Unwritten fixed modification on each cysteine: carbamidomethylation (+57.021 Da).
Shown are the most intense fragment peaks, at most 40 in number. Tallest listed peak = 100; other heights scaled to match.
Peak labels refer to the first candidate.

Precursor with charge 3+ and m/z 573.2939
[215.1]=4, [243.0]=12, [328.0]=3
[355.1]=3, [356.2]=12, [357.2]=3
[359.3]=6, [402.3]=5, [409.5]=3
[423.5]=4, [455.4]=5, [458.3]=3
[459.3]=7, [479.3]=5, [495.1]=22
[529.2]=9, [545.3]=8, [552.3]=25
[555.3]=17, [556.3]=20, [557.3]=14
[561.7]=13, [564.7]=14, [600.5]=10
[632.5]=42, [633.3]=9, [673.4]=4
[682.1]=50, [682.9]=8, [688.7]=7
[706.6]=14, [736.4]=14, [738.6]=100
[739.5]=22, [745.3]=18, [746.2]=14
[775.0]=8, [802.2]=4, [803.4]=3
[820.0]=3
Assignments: 215.1 a2, 243.0 b2, 356.2 b3, 357.2 b3 iso1, 402.3 y6^2+, 455.4 b4, 545.3 y4, 632.5 y10^2+, 673.4 b6, 682.1 y11^2+, 738.6 y12^2+, 803.4 y6
ID: (+26)-SELVAM(ox)LEEEELRK (confidence 0.35); or something else (confidence 0.65)
Measured neutral mass: 1716.860 Da

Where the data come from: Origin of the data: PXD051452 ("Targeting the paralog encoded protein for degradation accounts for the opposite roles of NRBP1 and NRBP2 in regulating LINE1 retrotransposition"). Species sampled: Homo sapiens. Digestion enzyme: trypsin. Fragments were measured at unit resolution, so match them within 0.5 m/z.